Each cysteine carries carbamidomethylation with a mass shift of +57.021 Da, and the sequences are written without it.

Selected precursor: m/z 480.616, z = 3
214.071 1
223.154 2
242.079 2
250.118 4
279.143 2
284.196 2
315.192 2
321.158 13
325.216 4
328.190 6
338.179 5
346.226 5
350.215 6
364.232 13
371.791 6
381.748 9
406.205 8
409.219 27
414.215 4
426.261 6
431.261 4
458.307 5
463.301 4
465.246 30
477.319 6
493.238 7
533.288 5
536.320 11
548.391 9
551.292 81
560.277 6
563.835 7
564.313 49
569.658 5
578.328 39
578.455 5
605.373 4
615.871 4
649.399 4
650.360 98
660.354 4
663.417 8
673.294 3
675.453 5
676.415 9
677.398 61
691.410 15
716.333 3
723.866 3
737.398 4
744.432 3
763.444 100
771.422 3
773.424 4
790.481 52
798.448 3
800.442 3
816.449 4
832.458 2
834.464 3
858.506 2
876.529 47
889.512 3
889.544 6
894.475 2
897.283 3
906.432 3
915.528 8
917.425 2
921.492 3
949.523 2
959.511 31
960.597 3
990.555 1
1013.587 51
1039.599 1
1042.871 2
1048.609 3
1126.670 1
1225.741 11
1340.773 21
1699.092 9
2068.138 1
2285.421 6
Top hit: VDVLHLLVAAAYR [0.99]
Modifications: none; Elemental formula: C67H110N18O17; Theoretical neutral mass: 1438.8296 Da; Observed mass: 1438.826 Da; Order not shown by the fragments: Y12-R13
What each peak is:
284.196 int(LVA)
321.158 y2-NH3
338.179 y2
364.232 int(LHL)
409.219 y3
463.301 int(VLHL)
465.246 int(DVLH)
477.319 int(LHLL)
536.320 a5
551.292 y5
563.835 y10(2+)
564.313 b5
649.399 a6
650.360 y6
677.398 b6
763.444 y7
790.481 b7
876.529 y8
889.544 b8
1013.587 y9
1126.670 y10
1225.741 y11
1340.773 y12

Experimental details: Biological source: Mus musculus. The proteins underwent trypsin digestion. Which instrument? timsTOF Pro. Multiply charged fragments may be listed at their singly charged m/z, since the data were charge-deconvoluted.